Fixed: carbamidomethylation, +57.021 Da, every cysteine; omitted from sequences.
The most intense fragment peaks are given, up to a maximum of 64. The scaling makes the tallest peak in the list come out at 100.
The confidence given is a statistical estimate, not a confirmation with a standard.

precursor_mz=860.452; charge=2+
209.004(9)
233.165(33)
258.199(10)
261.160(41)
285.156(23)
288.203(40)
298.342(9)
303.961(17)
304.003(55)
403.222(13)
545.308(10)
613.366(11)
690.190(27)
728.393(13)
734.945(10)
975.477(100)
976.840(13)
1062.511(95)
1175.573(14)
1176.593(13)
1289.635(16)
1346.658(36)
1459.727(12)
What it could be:
  IFIGNLSPTSTADDLR (99%)
PTMs: none
Calculated monoisotopic mass: 1718.8839 Da
Backbone bonds with an ion: 7 of 15
Protein: RNA binding motif protein 4.2 (rbm4.2, Q803F7)
Species: Danio rerio
Order not shown by the fragments: I1-F2, P8-D14, L15-R16
Ions assigned:
y2+ 288.20
y9+ 975.48
y10+ 1062.51
y12+ 1289.64
y13+ 1346.66
y14+ 1459.73
b2+ 261.16
b5+ 545.31
b7-NH3+ 728.39
a2+ 233.17
int IGN 285.16

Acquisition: The origin of the sample is Danio rerio. Sample details: material: photoreceptor outer segments (retina); genotype: wild type sibling; time: adult, 5 months; extract: sucrose gradient enriched outer segments. The protease used was trypsin. The spectra come from Q Exactive HF, and fragmentation was by HCD.